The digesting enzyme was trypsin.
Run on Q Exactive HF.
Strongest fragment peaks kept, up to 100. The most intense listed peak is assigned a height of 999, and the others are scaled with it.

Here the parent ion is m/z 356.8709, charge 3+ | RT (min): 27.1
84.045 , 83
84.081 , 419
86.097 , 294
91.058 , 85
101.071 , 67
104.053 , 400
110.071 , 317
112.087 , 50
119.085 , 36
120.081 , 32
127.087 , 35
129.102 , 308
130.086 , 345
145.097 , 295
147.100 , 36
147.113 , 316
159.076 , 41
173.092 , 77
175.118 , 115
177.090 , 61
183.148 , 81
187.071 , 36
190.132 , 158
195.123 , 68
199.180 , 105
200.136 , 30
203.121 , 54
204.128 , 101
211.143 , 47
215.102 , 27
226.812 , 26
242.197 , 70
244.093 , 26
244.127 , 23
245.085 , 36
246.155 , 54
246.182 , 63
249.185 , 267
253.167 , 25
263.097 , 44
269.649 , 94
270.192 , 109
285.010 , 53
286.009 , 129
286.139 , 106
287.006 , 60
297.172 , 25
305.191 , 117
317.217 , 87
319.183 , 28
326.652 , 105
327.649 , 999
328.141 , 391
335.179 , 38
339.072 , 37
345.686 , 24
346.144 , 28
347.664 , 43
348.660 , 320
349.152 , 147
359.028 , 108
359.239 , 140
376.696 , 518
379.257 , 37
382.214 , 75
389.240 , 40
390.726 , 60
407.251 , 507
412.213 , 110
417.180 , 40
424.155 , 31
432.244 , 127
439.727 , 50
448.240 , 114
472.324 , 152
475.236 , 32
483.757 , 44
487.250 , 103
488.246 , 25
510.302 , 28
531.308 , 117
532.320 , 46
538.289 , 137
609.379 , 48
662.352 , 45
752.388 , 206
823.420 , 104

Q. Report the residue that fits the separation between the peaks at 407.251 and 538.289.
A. Gap 131.038: methionine (M), residue mass 131.040.

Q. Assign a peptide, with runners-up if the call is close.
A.
- RLHMVDAVK (99%)

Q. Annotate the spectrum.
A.
84.081 → immonium K-NH3
86.097 → immonium L/I
104.053 → immonium M
110.071 → immonium H
112.087 → immonium R-NH3
127.087 → b2-NH3++
129.102 → y1-H2O+
130.086 → y1-NH3+
147.113 → y1+
159.076 → internal DA-CO
187.071 → internal DA
195.123 → b3-H2O++
204.128 → b3++
215.102 → internal VD
242.197 → a2+
246.182 → y2+
253.167 → b2-NH3+
269.649 → b4++
270.192 → b2+
286.139 → internal VDA
317.217 → y3+
319.183 → b5++
346.144 → internal MVD
376.696 → b6++
379.257 → a3+
389.240 → b3-H2O+
407.251 → b3+
412.213 → b7++
417.180 → internal MVDA
432.244 → y4+
448.240 → y8-NH3++
531.308 → y5+
538.289 → b4+
662.352 → y6+
752.388 → b6+
823.420 → b7+

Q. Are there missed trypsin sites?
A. 1 (after R1).

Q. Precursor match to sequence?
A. Theoretical m/z 356.8709; mass error -0.1 ppm.

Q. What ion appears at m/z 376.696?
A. mz=376.696; ion=b6++; description=the first 6 residues (RLHMVD), charge 2+

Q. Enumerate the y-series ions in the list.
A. y1, y2, y3, y4, y5 and y6.